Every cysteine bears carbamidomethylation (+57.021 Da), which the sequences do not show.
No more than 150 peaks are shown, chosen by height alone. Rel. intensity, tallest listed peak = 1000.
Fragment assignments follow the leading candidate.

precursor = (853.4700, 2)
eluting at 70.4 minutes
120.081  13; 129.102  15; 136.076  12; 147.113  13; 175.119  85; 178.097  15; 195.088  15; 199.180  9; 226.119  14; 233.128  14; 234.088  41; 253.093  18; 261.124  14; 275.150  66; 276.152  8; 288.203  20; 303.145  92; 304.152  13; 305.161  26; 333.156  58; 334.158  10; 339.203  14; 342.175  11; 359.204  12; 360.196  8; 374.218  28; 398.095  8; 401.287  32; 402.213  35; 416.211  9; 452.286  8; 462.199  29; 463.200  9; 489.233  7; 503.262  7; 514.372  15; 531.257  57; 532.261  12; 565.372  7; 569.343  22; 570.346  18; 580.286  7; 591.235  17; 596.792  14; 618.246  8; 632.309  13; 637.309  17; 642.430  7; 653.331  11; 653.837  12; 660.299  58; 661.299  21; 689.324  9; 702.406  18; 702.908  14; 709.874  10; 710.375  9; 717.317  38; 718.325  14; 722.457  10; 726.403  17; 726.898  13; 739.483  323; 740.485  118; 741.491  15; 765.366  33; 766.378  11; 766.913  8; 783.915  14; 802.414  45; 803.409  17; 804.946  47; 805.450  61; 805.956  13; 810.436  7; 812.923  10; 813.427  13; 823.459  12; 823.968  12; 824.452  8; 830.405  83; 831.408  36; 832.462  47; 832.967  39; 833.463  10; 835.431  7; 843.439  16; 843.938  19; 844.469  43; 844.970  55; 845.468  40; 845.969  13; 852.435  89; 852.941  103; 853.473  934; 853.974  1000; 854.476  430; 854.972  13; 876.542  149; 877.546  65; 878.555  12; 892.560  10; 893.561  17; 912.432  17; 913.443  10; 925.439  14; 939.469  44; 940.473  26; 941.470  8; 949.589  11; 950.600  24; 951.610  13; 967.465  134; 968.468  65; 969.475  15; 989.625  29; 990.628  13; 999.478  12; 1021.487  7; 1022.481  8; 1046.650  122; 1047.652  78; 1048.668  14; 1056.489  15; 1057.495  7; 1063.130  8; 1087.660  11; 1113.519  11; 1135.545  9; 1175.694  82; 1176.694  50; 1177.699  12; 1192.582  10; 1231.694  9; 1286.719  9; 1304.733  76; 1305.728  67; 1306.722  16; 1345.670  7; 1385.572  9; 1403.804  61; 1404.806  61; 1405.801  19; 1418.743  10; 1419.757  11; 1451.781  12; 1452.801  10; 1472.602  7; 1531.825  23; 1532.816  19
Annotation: y1 +R at 175.119, y2 +I at 288.203, y3 +I at 401.287, y4 +I at 514.372, y5 +Q at 642.430, y6 +P at 739.483, y7 +H at 876.542, y8 +L at 989.625, y9 +G at 1046.650, y10 +E at 1175.694, y11 +E at 1304.733, y12 +V at 1403.804, y12++ at 702.406, b5 at 660.299, b6 +G at 717.317, b7 +L at 830.405, b8 +H at 967.465, b10 +PQ at 1192.582, b10++ at 596.792, b11++ +I at 653.331, b12 +I at 1418.743, b12++ at 709.874, b13 +I at 1531.825, y6-NH3 at 722.457, y11-H2O at 1286.719, p-H2O++ at 844.469, p-NH3++ at 844.970, p++ at 853.473, int. PQ at 226.119, int. PQI at 339.203, int. PQII at 452.286, int. PQIII at 565.372, imm. Y at 136.076, b11++ M+1 at 653.837, b5 M+1 at 661.299, y12++ M+1 at 702.908, b12++ M+1 at 710.375, b6 M+1 at 718.325, y6 M+1 at 740.485, y6 M+2 at 741.491, b7 M+1 at 831.408, p-NH3++ M+1 at 845.468, p-NH3++ M+2 at 845.969, p++ M+1 at 853.974, p++ M+2 at 854.476, p++ M+3 at 854.972, y7 M+1 at 877.546, y7 M+2 at 878.555, b8 M+1 at 968.468, b8 M+2 at 969.475, y8 M+1 at 990.628, y9 M+1 at 1047.652, y10 M+1 at 1176.694, y10 M+2 at 1177.699, y11 M+1 at 1305.728, y11 M+2 at 1306.722, y12 M+1 at 1404.806, y12 M+2 at 1405.801, b12 M+1 at 1419.757, b13 M+1 at 1532.816
Suggested sequence: [Acetyl]-PYVEEGLHPQIIIR
How sure: confident
PTMs: acetylation on the N-terminus
Chemical formula: C79H124N20O22
Theoretical neutral mass: 1704.9199 Da
Mass error: +3.2 ppm
Matched intensity: 73%
Protein match: T-complex protein 1 subunit eta (CCT7, Q99832)
Taxon: Homo sapiens
Precursor neutral mass: 1704.925 Da
Apparently also in the isolation window: HDGYGSHGPLLPLPSR/2 at m/z 851.94, with b2 at 253.093, y3 at 359.204, y5 at 569.343, y8 at 892.560, y9 at 949.589

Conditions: The biological source of the sample is Homo sapiens. Sample conditions: run type: fraction series; strain: HEK293; material: cells; dose: 250 µg peptide; fraction: 06. Protein cleavage by trypsin. The fragmentation method was HCD.